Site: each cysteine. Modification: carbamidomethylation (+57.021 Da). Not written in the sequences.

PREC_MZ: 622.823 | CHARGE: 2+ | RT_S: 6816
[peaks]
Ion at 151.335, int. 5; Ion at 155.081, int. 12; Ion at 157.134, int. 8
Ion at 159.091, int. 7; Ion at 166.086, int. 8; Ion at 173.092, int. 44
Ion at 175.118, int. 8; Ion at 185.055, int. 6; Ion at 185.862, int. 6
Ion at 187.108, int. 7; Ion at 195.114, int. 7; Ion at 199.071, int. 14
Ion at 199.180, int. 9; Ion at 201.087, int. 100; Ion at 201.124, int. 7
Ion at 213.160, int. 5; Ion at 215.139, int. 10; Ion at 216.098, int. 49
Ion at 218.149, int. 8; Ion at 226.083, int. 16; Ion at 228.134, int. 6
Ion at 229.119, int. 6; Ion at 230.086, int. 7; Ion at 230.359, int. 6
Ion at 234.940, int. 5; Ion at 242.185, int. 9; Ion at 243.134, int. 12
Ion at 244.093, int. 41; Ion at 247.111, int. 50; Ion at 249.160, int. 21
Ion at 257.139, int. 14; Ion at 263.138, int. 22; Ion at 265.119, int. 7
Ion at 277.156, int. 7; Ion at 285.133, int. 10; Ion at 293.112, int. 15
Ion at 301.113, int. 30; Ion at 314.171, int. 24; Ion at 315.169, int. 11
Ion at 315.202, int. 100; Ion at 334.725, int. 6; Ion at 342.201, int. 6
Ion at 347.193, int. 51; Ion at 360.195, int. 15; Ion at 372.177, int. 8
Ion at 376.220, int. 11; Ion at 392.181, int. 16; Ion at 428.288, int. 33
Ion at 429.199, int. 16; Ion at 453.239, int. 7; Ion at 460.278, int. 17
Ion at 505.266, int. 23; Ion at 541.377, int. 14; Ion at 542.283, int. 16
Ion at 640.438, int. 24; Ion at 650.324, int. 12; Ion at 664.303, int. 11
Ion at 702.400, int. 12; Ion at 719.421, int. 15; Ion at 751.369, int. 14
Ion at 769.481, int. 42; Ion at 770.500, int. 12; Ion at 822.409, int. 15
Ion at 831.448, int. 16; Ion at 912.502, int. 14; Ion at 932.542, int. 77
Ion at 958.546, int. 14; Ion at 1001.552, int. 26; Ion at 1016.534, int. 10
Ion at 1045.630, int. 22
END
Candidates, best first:
#1 NEGLEEIIKEA - 0.99
Modifications: none; Molecular formula: C53H89N13O21; Calculated mass: 1243.6296 Da; Share of listed intensity explained: 31%; Bond coverage: 6 of 10; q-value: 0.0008; Order not shown by the fragments: N1-E2, E6-I7, K9-A11
Assignments:
* 201.087 = y2-H2O
* 347.193 = y3
* 216.098 = a2
* 244.093 = b2
* 301.113 = b3
* 1001.552 = y9
* 505.266 = b9-NH3(2+)
* 460.278 = y4
* 226.083 = b2-H2O
* 831.448 = y7
* 429.199 = EGLE internal
* 702.400 = y6
* 372.177 = LEE internal
Another precursor seems to contribute: AEIYEVILPAK (2+), giving y2 218.149, b3 314.171, y3 315.202, y4 428.288, y6 640.438, y7 769.481, y8 932.542, y9 1045.630

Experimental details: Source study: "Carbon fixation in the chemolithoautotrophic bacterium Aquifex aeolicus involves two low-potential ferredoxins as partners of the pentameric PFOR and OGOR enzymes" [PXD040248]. The sample was sourced from Aquifex aeolicus. Recorded for this sample: strain: VF5; material: cells; medium: SME mineral medium with H2/CO2 and thiosulfate; time: late exponential phase; extract: soluble fraction. The proteins had been digested by trypsin. Fragment spectra were generated by HCD and measured on Q Exactive.